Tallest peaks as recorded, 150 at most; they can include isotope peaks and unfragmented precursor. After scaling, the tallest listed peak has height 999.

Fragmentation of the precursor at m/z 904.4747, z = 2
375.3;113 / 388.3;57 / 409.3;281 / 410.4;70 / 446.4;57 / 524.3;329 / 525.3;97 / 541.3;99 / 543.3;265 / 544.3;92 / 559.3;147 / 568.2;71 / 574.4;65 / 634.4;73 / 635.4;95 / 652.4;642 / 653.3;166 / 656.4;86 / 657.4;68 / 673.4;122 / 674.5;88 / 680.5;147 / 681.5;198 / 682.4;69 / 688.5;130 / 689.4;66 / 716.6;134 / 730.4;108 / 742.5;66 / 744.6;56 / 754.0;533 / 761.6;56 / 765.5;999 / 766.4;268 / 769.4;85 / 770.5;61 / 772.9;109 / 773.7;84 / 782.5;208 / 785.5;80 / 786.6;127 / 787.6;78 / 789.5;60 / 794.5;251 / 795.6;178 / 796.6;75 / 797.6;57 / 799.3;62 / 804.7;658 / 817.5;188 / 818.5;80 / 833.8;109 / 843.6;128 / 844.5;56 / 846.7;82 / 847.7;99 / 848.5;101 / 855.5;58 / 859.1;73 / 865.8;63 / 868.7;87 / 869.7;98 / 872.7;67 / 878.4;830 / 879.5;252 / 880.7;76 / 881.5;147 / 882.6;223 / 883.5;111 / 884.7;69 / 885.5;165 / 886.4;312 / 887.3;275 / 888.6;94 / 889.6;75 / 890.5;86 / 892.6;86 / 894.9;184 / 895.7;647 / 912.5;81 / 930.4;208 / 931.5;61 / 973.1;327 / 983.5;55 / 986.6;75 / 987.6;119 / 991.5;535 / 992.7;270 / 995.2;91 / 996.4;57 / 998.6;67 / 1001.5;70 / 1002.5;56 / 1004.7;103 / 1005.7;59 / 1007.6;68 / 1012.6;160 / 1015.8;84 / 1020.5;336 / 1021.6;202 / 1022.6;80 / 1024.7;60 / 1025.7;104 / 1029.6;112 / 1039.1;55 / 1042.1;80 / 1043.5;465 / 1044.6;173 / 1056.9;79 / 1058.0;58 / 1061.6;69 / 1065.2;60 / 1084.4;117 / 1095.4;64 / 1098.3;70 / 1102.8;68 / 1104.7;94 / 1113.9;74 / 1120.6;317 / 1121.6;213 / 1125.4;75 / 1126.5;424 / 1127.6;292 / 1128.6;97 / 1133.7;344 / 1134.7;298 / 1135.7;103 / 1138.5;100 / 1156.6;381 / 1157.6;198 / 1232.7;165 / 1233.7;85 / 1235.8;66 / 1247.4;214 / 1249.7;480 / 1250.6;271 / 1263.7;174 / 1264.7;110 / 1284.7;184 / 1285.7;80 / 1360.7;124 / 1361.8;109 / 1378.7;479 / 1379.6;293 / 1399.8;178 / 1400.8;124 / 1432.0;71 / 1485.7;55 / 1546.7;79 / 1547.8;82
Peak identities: 409.3 y3 +FSR, 524.3 y4 +D, 652.4 y5 +Q, 765.5 y6 +L, 878.4 y7 +L, 991.5 y8 +L, 1120.6 y9 +E, 1249.7 y10 +E, 1378.7 y11 +E, 754.0 y12²⁺ +K, 804.7 y13²⁺ +T, 559.3 b5, 688.5 b6 +E, 930.4 b8 +EL, 1043.5 b9 +L, 1156.6 b10 +L, 1284.7 b11 +Q, 1399.8 b12 +D, 1546.7 b13 +F, 541.3 b5-H2O, 799.3 b7-H2O, 912.5 b8-H2O, 1025.7 b9-H2O, 895.7 prec-H2O²⁺, 410.4 y3 isotope, 525.3 y4 isotope, 653.3 y5 isotope, 689.4 b6 isotope, 766.4 y6 isotope, 879.5 y7 isotope, 931.5 b8 isotope, 992.7 y8 isotope, 1044.6 b9 isotope, 1121.6 y9 isotope, 1157.6 b10 isotope, 1250.6 y10 isotope, 1285.7 b11 isotope, 1379.6 y11 isotope, 1400.8 b12 isotope, 1547.8 b13 isotope
Candidate sequences:
#1 SLTKEEELLLQDFSR: 0.99
Molecular formula: C79H130N20O28
Precursor error: -0.8 ppm
Matched intensity: 48%
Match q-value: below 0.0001
Neutral mass: 1806.935 Da
Residues the ladder does not order: S1-L2, S14-R15

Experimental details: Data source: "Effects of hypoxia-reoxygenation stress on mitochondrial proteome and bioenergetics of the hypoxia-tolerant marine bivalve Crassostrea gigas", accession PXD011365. The sample comes from Magallana gigas. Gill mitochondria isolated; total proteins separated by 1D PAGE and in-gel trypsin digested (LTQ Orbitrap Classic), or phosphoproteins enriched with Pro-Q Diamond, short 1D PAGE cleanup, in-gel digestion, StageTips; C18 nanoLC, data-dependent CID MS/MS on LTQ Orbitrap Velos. The sample was digested using trypsin. Fragment m/z values are accurate only to about 0.5.